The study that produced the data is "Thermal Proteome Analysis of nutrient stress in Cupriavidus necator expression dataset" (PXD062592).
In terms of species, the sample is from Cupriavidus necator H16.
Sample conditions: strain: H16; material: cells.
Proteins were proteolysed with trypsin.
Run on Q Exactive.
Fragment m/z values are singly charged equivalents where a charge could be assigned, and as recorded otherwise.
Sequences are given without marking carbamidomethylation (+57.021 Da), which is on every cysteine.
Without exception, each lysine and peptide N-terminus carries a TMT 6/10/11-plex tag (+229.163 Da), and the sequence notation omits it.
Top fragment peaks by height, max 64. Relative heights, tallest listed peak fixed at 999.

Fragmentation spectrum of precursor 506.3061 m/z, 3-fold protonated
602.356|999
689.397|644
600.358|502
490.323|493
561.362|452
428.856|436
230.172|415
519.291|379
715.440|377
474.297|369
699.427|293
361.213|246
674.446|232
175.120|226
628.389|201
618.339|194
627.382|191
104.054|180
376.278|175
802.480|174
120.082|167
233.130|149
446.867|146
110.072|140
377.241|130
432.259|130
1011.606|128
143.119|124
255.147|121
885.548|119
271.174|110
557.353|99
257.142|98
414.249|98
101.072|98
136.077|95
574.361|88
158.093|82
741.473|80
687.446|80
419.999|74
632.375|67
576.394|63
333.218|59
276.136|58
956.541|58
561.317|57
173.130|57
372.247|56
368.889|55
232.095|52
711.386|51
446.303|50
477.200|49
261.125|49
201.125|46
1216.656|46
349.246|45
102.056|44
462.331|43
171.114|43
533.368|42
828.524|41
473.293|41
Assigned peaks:
y1+ +R	175.12
y4+ +GSL	432.26
y5+ +S	519.29
y6+ +I	632.38
y7+ +G	689.40
y8+ +L	802.48
b1+ +M	361.21
b2+ +I	474.30
b3+ +Q	602.36
b4+ +I	715.44
b5+ +L	828.52
b6+ +G	885.55
y1-NH3+	158.09
y2-NH3+	271.17
y4-H2O+	414.25
a1+	333.22
a2+	446.30
a3+	574.36
a4+	687.45
int. LG-CO	143.12
int. LG	171.11
int. IS-CO	173.13
int. IS	201.13
int. SGS	232.10
imm(Q)	101.07
imm(M)	104.05
tag ion	230.17
Candidate peptides:
  MIQILGISGSLR, 99%
Modifications: only the fixed ones
Elemental formula: C64[13C]4H122N17[15N]O18S
Monoisotopic mass: 1515.9010 Da
Precursor mass error: -3.0 ppm
Intensity explained: 50%
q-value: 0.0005
Protein match: NAD(P)H-dependent oxidoreductase (H16_A1676, Q0KB16)
Protein's organism: Cupriavidus necator
Order not shown by the fragments: G9-L11